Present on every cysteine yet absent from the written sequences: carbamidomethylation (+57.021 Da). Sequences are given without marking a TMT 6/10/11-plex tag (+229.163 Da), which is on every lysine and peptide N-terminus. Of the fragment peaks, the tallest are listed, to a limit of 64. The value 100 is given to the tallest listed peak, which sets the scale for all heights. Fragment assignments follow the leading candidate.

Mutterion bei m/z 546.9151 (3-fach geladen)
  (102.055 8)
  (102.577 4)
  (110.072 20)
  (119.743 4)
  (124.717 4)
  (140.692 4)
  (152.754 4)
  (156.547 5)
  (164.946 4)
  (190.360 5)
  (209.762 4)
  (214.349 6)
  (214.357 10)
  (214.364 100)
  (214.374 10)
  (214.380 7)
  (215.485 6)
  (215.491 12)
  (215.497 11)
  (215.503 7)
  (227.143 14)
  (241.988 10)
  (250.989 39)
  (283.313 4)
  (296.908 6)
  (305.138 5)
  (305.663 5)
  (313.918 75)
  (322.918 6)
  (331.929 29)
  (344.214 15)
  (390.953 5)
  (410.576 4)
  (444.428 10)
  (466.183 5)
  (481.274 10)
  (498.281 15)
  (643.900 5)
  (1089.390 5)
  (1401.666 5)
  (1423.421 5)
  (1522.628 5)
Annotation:
mz,ion
498.281,y4
344.214,b1 +N
481.274,b2 +H
305.663,b3^2 +E
102.055,imm. E
110.072,imm. H
Peptide call: NHEGDEDDSHVR - 0.90
Monoisotopic mass: 1637.7233 Da
Bonds covered: 4 of 11
Organism: Homo sapiens
Residues whose order the peaks leave open: G4-D8, S9-R12

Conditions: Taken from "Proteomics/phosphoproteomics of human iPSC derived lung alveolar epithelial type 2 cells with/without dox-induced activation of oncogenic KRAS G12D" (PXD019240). The sample derives from Homo sapiens. Sample details: strain: iPSC line with NKX2-1 GFP and SFTPC tdTomato reporters; material: iPSC-derived alveolar epithelial type 2 cells; genotype: doxycycline-inducible KRAS G12D in AAVS1; extract: whole proteome; tmt mix: doxycycline vs vehicle. Cleaved with trypsin. Instrument used: Q Exactive HF-X. Peaks come from MaxQuant's processed lists, in which most multiply charged fragments are given as 1+.